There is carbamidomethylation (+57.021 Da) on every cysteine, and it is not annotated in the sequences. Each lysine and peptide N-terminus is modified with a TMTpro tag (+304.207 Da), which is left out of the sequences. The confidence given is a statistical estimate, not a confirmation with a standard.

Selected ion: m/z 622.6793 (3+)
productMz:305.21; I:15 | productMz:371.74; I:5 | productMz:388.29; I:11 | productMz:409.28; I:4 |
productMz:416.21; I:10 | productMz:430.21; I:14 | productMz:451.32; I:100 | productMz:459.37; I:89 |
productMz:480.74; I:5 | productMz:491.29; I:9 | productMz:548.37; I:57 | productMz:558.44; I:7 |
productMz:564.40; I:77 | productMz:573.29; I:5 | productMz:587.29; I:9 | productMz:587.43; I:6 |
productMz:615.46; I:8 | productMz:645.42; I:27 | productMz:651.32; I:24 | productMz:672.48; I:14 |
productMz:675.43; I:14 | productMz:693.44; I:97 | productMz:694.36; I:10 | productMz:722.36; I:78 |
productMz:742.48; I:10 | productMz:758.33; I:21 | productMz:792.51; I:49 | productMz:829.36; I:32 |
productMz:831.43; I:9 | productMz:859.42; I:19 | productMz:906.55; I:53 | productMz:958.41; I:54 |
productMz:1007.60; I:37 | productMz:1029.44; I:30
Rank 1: WCAHTNVELK
Certainty: very high, 99%
Mods: only the fixed ones | Formula: C71[13C]14H134N18[15N]4O22S | Monoisotopic mass: 1865.0115 Da | Error: +2.5 ppm | Source protein: DNA-dependent protein kinase catalytic subunit (PRKDC, P78527) | Position in protein: 300-309 | Species: Homo sapiens | Measured neutral mass: 1865.016 Da | Residues the ladder does not order: none
Identified fragments:
- b4++, 430.21
- y1+, 451.32
- b5++, 480.74
- b1+, 491.29
- y2+, 564.40
- b7++, 587.29
- b2+, 651.32
- y3-H2O+, 675.43
- y3+, 693.44
- a3+, 694.36
- b3+, 722.36
- y4+, 792.51
- a4+, 831.43
- b4+, 859.42
- y5+, 906.55
- y6+, 1007.60

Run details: Sample origin: Homo sapiens. Urea lysis, reduction/alkylation, Lys-C digestion, TMTpro 16-plex labelling, pooling, high-pH reversed-phase fractionation into 24 concatenated fractions; nanoLC C18 120-min gradient, Q Exactive HF-X, top-20 DDA. Recorded for this sample: run type: fraction series; extract: whole proteome (no phospho-enrichment); tmt channels: vehicle (DMSO) or ALK inhibitor (AL1), monoculture or coculture with fibroblasts, 4 replicates each; fraction: 19.